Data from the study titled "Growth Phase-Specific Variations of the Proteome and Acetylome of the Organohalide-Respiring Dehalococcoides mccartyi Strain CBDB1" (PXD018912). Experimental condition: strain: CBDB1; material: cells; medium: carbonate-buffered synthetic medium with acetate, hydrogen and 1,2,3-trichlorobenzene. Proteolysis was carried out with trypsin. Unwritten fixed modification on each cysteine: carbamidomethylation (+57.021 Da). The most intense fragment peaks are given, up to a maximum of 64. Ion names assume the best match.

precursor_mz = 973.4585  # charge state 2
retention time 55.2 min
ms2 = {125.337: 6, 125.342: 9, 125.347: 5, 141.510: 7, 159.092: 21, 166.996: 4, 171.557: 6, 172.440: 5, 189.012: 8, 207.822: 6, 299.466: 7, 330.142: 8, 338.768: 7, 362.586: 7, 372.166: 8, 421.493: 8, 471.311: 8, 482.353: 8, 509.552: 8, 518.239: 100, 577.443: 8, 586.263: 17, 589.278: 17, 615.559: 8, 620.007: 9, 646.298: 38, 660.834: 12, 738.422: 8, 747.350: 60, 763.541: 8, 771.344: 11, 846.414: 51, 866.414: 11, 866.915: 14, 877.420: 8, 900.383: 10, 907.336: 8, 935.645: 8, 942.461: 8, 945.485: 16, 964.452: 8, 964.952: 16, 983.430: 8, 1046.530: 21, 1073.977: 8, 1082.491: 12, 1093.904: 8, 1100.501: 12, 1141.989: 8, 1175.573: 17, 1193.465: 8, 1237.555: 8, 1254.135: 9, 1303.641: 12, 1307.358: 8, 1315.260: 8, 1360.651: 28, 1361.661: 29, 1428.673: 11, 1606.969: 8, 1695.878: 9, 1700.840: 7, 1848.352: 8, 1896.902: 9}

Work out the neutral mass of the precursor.
1944.902 Da [(m/z − 1.00728) × 2].

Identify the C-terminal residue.
Lysine, i.e. K.

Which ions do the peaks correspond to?
518.239: y4 | 747.350: y7 | 846.414: y8 | 646.298: y6 | 1361.661: y13 M+1 | 1360.651: y13 | 1046.530: y10 | 159.092: Imm-W | 1175.573: y11 | 586.263: b5 | 589.278: y5 | 945.485: y9 | 964.952: precursor-NH3^2+ | 866.915: y16^2+ M+1 | 1082.491: b10-H2O | 1303.641: y12 | 1100.501: b10 | 1428.673: b14 | 771.344: b7 | 866.414: y16^2+ | 900.383: b8 | 964.452: precursor-H2O^2+ | 983.430: b9-H2O | 372.166: int WGQ

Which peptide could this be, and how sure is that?
VDWGQGQETVVTGAPNCK, 0.99

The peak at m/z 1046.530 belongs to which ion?
The peak at m/z 1046.530 is assigned to y10, which represents the last 10 residues (TVVTGAPNCK), charge 1+.

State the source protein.
Phenylalanine--tRNA ligase beta subunit (pheT, Q3ZZD2), residues 67 to 84.

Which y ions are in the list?
y4, y5, y6, y7, y8, y9, y10, y11, y12, y13 and y16.

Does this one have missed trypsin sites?
Zero.